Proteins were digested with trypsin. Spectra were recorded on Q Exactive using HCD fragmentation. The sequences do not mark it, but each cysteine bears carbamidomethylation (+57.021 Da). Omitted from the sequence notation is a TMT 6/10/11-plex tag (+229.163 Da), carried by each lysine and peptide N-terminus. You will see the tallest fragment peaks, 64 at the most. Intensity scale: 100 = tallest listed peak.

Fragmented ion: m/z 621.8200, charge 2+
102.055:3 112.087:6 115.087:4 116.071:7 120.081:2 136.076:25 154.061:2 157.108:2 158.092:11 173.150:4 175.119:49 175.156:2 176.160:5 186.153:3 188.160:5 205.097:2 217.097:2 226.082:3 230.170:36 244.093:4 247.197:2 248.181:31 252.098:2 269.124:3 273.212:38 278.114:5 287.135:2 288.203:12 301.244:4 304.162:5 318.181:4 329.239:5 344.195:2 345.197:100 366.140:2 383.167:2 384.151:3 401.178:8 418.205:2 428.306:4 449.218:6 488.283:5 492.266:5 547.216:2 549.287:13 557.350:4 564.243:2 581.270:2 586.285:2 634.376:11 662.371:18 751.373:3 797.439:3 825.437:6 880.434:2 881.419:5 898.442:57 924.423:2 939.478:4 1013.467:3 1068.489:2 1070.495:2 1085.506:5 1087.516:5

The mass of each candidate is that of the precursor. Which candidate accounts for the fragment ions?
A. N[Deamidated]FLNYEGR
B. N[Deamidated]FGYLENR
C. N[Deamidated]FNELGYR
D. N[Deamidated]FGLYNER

D = N[Deamidated]FGLYNER. Per candidate, the matched b and y ions number 5 for A, 8 for B, 5 for C and 12 for D.

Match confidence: 0.99
Interpreted peaks: 175.12 is y1; 304.16 is y2; 418.21 is y3; 581.27 is y4; 751.37 is y6; 898.44 is y7; 345.20 is b1; 492.27 is b2; 549.29 is b3; 662.37 is b4; 825.44 is b5; 939.48 is b6; 157.11 is y1-18; 158.09 is y1-17; 287.14 is y2-17; 401.18 is y3-17; 564.24 is y4-17; 880.43 is y7-18; 881.42 is y7-17; 634.38 is a4; 797.44 is a5; 205.10 is FG internal; 226.08 is NE-18 internal; 244.09 is NE internal; 278.11 is YN internal; 318.18 is FGL internal; 102.06 is immonium E; 112.09 is immonium R-17; 120.08 is immonium F; 136.08 is immonium Y; 230.17 is cleaved tag